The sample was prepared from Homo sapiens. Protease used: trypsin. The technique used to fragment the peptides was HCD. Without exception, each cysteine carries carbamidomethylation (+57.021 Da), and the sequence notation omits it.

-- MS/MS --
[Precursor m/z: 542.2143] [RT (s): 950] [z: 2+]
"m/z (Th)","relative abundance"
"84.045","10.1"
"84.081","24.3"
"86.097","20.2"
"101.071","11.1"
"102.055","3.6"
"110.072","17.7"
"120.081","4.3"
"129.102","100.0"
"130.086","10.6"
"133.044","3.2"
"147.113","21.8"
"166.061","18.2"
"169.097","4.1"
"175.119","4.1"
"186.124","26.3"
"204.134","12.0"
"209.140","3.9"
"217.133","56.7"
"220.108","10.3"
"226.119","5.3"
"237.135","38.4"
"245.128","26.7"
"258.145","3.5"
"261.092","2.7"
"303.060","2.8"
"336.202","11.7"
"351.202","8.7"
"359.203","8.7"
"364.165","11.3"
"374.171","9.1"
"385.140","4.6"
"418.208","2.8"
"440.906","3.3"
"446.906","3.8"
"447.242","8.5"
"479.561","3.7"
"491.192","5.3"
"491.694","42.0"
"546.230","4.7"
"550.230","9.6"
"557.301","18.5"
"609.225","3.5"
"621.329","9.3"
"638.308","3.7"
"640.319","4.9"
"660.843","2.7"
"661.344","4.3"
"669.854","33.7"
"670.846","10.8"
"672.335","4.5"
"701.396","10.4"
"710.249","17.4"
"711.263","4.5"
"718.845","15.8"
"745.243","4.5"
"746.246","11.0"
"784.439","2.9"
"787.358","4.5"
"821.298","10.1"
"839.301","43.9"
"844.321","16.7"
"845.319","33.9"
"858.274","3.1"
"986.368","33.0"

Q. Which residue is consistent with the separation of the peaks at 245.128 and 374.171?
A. Measured gap 129.043 versus residue mass 129.043: a match to glutamate (E).

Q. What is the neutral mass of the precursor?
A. The m/z less the proton mass (1.00728), all multiplied by 2, is 1082.414 Da.

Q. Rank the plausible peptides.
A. PFECGECGK - probable, 90%

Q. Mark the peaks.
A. E-H2O immonium = 84.045; K-NH3 immonium = 84.081; E immonium = 102.055; F immonium = 120.081; y1-H2O+ = 129.102; y1-NH3+ = 130.086; C(cam) immonium = 133.044; y1+ = 147.113; y2-H2O+ = 186.124; y2+ = 204.134; a2+ = 217.133; b2+ = 245.128; y3+ = 364.165; b3+ = 374.171; y5+ = 550.230; y7-H2O+ = 821.298; y7+ = 839.301; y8+ = 986.368

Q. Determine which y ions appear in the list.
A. y1, y2, y3, y5, y7 and y8.

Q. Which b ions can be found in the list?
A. b2 and b3.

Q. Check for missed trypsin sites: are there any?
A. The peptide contains none.